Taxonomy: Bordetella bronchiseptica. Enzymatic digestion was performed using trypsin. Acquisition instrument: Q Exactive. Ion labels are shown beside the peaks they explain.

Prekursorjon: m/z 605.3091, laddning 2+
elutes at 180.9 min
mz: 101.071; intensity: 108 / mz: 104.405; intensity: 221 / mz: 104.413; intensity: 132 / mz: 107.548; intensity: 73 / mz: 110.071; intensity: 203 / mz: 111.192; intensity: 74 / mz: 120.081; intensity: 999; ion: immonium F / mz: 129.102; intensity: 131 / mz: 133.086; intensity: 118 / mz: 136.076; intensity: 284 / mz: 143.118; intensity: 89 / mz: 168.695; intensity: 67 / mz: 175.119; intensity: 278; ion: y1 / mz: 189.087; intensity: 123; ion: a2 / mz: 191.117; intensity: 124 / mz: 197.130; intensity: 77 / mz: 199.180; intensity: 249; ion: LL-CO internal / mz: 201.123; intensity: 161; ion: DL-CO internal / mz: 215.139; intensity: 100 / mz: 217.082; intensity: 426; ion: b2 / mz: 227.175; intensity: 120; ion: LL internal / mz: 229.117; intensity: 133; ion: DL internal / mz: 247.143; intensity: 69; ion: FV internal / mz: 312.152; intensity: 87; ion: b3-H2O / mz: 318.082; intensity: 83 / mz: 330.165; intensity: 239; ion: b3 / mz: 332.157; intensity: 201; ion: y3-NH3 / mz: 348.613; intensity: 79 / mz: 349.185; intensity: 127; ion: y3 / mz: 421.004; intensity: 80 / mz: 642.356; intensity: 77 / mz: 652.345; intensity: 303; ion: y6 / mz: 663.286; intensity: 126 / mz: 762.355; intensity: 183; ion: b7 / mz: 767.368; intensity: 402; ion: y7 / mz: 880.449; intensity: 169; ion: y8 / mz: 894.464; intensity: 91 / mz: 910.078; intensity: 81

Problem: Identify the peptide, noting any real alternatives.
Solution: TDLLDGFVSSR
P(correct): 0.99

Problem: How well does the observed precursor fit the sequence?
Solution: Since the calculated m/z is 605.3091, the error works out to -0.1 ppm.